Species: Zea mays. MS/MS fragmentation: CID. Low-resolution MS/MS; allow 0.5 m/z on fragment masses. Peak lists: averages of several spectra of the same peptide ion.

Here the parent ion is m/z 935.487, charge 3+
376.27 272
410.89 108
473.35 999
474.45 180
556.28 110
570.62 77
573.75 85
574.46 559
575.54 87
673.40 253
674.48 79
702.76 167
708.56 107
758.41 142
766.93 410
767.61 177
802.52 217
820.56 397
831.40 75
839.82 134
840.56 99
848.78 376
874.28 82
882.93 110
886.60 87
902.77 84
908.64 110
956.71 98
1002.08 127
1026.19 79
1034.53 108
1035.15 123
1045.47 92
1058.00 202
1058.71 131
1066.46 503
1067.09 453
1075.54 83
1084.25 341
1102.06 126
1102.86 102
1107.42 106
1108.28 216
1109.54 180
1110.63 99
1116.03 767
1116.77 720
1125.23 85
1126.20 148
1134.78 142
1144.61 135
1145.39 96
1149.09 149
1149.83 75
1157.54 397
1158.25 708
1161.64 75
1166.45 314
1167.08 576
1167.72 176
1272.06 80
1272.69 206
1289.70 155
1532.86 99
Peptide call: (tmt)-ILNHLINNQNEYC(cam)M(ox)EVTPK(tmt) (secure)
PTMs: a TMT 6/10/11-plex tag on the N-terminus, carbamidomethylation on C13, oxidation on M14 and a TMT 6/10/11-plex tag on K19
Chemical formula: C116[13C]8H200N30[15N]2O37S2
Calculated monoisotopic mass: 2803.4403 Da
Cleavages seen: 11 of 18
Order taken from the database: I1-L5, I6-N8, C13-M14
Fragment ions: 376.27: y1, 410.89: b5^2+, 473.35: y2, 474.45: y2 iso1, 574.46: y3, 575.54: y3 iso1, 673.40: y4, 674.48: y4 iso1, 702.76: b10^2+, 766.93: b11^2+, 802.52: y5, 820.56: b5, 848.78: b12^2+, 1002.08: b14^2+, 1058.00: b15-NH3^2+ or b15-H2O^2+, 1066.46: b15^2+, 1109.54: y7, 1110.63: y7 iso1, 1116.03: b16^2+, 1144.61: b8-NH3, 1157.54: b17-H2O^2+, 1161.64: b8, 1166.45: b17^2+, 1272.69: y8, 1289.70: b9, 1532.86: b11